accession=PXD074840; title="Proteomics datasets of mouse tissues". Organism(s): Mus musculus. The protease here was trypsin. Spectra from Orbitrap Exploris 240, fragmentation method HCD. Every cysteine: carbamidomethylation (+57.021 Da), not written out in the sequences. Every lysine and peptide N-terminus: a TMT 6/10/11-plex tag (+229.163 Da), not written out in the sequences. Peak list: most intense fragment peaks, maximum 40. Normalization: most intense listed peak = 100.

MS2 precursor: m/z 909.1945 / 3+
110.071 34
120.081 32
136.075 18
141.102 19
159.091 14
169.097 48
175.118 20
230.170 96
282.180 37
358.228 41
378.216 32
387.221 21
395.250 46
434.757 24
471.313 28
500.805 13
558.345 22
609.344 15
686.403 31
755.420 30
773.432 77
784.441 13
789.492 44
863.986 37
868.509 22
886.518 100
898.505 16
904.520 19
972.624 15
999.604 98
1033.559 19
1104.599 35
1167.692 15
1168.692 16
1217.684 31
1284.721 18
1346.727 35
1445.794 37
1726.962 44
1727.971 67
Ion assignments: 175.118 = y1 +R, 789.492 = y4 +AKW, 395.250 = y4^2+, 904.520 = y5 +D, 1033.559 = y6 +E, 1104.599 = y7 +A, 1217.684 = y8 +L, 609.344 = y8^2+, 1346.727 = y9 +E, 1445.794 = y10 +V, 1726.962 = y13 +PAI, 863.986 = y13^2+, 358.228 = b1 +Q, 471.313 = b2 +L, 558.345 = b3 +S, 686.403 = b4 +Q, 773.432 = b5 +S, 886.518 = b6 +L, 999.604 = b7 +L, 1167.692 = b9 +PA, 755.420 = b5-H2O, 868.509 = b6-H2O, 141.102 = int PA-CO, 169.097 = int PA, 282.180 = int LPA, 159.091 = W immonium, 230.170 = cleaved tag, 1168.692 = b9 iso1, 1727.971 = y13 iso1
Proposed peptides:
- QLSQSLLPAIVELAEDAKWR, high
Modified residues: only the fixed ones
Elemental formula: C118[13C]8H207N29[15N]2O35
Calculated mass: 2724.5580 Da
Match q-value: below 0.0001
Precursor neutral mass: 2724.562 Da
Stretches of unproven order: P8-A9, A17-W19